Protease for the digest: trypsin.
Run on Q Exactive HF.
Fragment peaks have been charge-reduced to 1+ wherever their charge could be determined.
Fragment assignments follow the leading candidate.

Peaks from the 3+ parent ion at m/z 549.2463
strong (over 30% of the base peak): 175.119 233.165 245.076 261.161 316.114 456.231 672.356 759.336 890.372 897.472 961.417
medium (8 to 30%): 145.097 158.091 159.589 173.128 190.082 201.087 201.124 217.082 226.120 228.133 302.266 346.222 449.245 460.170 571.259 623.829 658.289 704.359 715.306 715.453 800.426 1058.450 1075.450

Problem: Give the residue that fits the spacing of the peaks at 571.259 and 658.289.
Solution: Spacing 87.030 -> serine (S), residue mass 87.032.

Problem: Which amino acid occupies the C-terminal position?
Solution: R = arginine.

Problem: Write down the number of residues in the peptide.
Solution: Peptide length = 16 residues.

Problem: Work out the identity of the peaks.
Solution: y1-NH3 158.091, y1 175.119, ADE internal 316.114, y4 456.231, y5 571.259, y6 658.289, y7 759.336, y8 890.372, y9 961.417, b11-NH3 1058.450, y10 1075.450

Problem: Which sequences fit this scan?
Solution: {"AADEALNAMTSN[+0.9840]GSHR": 0.99}

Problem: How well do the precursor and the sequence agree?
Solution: theoretical_mz=549.2460; error=+0.5 ppm.

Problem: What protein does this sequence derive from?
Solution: Stromal interaction molecule 1 (STIM1, Q13586), residues 543 to 558.